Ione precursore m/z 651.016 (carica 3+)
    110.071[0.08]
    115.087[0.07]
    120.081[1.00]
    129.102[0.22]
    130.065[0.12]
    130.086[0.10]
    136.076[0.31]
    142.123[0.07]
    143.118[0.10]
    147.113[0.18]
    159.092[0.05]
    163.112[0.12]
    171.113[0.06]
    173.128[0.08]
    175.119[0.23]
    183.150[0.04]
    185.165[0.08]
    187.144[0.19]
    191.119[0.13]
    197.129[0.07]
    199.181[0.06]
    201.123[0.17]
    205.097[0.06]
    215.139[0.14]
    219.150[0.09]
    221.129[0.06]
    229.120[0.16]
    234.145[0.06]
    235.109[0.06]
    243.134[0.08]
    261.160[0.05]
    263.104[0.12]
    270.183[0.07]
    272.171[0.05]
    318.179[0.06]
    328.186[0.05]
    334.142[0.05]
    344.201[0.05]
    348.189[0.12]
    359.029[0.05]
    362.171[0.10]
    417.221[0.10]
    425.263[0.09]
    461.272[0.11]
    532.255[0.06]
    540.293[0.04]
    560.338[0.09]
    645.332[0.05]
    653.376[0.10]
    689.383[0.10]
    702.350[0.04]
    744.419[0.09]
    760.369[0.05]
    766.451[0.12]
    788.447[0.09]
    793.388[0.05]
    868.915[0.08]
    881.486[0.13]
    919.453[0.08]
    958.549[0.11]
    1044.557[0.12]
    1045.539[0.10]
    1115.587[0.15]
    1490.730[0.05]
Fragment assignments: y1 +R = 175.119, y3 +LH = 425.263, y4 +D = 540.293, y5 +L = 653.376, y6 +I = 766.451, y7 +D = 881.486, y8 +Y = 1044.557, y9 +A = 1115.587, b2 +LT = 215.139, b4 +FV = 461.272, b2-18 = 197.129, b3-18 = 344.201, a2 = 187.144, int DI-28 = 201.123, int DI = 229.120, int AY = 235.109, int FL = 261.160, int DF = 263.104, int FVD = 362.171, H immonium = 110.071, F immonium = 120.081, Y immonium = 136.076
Ranked matches:
  LTFVDFLAYDILDLHR | 0.99
Formula: C93H139N21O25
Explained intensity: 51%
Backbone bonds with an ion: 10 of 15
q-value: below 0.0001
From protein: Glutathione S-transferase (GSTM2, A0A5F9CEG5)
Position in protein: 153-168
Protein's organism: Oryctolagus cuniculus
Neutral mass: 1950.026 Da
Residues whose order the peaks leave open: L1-T2, F3-V4, D5-L7, L14-H15
Likely co-fragmented peptide: FGLVFDNVVGIVEVINSK (3+, m/z 650.36): y1 = 147.113, b2 = 205.097, y2 = 234.145, y3 = 348.189, y5 = 560.338, y6 = 689.383, b7 = 793.388

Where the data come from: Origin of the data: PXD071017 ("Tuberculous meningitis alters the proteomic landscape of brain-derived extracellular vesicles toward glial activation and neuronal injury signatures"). Sample source (organism): Oryctolagus cuniculus. Recorded for this sample: material: brain-derived extracellular vesicles. Digestion of the proteins employed trypsin. The experiment used Orbitrap Exploris 240 as its mass spectrometer.